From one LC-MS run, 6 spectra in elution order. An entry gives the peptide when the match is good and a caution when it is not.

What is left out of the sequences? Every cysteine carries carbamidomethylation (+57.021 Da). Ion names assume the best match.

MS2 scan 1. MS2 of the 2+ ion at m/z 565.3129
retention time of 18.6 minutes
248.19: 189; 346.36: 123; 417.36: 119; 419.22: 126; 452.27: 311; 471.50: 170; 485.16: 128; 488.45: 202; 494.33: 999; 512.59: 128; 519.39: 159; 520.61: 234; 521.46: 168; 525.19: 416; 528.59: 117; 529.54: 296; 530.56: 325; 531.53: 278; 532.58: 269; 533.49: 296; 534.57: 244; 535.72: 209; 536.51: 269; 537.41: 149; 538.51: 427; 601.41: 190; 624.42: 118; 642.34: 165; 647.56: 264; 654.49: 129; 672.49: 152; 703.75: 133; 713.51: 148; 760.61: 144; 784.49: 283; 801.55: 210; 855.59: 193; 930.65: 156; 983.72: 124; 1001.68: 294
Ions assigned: no ion series assigned
ID: no confident match
Measured neutral mass: 1128.611 Da

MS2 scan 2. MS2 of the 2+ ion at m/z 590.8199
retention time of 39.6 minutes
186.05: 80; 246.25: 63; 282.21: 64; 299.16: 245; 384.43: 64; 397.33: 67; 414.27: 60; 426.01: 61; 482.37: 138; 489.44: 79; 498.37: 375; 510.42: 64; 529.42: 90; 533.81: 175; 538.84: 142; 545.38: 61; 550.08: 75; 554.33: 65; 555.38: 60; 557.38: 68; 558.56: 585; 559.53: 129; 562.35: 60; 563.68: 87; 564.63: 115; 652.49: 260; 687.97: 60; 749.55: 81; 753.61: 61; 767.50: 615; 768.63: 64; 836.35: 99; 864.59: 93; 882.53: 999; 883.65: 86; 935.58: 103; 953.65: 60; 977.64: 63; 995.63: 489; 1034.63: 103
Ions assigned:
186.05: b2
246.25: y2
282.21: b3-17
299.16: b3
384.43: y7^2
397.33: b4-17
414.27: b4
482.37: y4
489.44: y9-18^2
498.37: y9^2
529.42: b5
533.81: y10^2
652.49: y6
767.50: y7
768.63: y7 isotope
836.35: b8
864.59: y8-18
882.53: y8
883.65: y8 isotope
935.58: b9
977.64: y9-18
995.63: y9
1034.63: b10
ID: NALDN[+0.9840]GLHVVK - very strong, 99%
Molecular formula: C51H85N15O17
Measured neutral mass: 1179.625 Da

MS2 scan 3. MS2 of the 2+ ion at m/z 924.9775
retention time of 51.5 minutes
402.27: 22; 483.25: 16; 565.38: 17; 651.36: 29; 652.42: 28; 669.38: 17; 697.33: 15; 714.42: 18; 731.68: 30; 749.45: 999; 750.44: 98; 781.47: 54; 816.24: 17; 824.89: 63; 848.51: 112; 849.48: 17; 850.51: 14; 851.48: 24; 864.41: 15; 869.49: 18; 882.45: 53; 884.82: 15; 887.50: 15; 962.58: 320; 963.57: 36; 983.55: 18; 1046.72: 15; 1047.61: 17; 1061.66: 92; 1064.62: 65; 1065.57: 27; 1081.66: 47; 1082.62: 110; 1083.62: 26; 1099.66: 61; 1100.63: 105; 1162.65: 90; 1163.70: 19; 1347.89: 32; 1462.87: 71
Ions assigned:
402.27: y3
565.38: y4
652.42: y5
669.38: b7-18
749.45: y6
750.44: y6 isotope
781.47: y14^2
824.89: y15^2
848.51: y7
849.48: y7 isotope
869.49: b9-18
887.50: b9
962.58: y8
963.57: y8 isotope
983.55: b10-18
1061.66: y9
1082.62: b11-18
1100.63: b11
1162.65: y10
1163.70: y10 isotope
1347.89: y12
1462.87: y13
ID: SISVN[+0.9840]GQTVNVPSYQVR - strong, 85%; SISVNGQ[+0.9840]TVNVPSYQVR - very weak, 10%
The doubt is over which residue is modified.
Molecular formula: C79H129N23O28
Measured neutral mass: 1847.940 Da

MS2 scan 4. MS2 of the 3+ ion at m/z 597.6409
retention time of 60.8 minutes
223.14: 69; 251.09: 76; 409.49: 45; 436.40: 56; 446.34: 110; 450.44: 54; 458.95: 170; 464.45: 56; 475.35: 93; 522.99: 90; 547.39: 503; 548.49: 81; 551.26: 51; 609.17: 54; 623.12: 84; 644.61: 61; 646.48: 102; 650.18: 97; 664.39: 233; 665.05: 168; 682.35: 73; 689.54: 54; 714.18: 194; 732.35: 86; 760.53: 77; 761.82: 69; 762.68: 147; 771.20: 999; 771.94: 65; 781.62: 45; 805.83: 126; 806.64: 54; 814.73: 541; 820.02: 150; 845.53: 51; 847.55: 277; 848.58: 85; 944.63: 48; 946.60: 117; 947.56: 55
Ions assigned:
223.14: a2
251.09: b2
446.34: y4
547.39: y5
548.49: y5 isotope
623.12: b11^2
646.48: y6
664.39: y12^2 or b12-18^2
714.18: y13^2
732.35: b6
760.53: y7
771.20: y14^2
814.73: y15^2
845.53: b7
847.55: y8
848.58: y8 isotope
944.63: b8
946.60: y9
947.56: y9 isotope
ID: YSNVMHIVSNVTGQ[+0.9840]LK - strong, 95%
Molecular formula: C78H127N21O25S
Measured neutral mass: 1789.901 Da

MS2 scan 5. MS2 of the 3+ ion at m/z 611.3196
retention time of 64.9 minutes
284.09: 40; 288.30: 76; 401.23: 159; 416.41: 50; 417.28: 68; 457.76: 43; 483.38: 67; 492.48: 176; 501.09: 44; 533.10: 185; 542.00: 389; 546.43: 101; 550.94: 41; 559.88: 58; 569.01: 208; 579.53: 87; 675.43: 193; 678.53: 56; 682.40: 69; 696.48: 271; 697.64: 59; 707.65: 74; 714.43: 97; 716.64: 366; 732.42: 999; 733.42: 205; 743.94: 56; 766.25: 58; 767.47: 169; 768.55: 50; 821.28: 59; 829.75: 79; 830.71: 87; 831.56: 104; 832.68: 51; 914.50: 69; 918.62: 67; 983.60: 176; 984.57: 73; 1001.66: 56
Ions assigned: no ion series assigned
ID: unassigned
Measured neutral mass: 1830.937 Da

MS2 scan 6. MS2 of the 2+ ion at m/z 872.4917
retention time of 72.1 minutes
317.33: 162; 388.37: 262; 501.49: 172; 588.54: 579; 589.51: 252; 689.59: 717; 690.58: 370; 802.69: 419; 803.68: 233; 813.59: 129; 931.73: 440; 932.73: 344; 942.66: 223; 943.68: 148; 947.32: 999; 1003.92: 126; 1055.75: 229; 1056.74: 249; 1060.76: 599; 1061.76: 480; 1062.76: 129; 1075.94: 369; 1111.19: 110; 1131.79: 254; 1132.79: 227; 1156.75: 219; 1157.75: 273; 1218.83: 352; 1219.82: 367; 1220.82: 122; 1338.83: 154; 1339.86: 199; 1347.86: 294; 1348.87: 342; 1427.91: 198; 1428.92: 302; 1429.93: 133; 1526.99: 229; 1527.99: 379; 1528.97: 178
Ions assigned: no ion series assigned
ID: no peptide assigned
Measured neutral mass: 1742.969 Da

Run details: The protease used was trypsin. Fragment masses are of low resolution, good to about 0.5 m/z.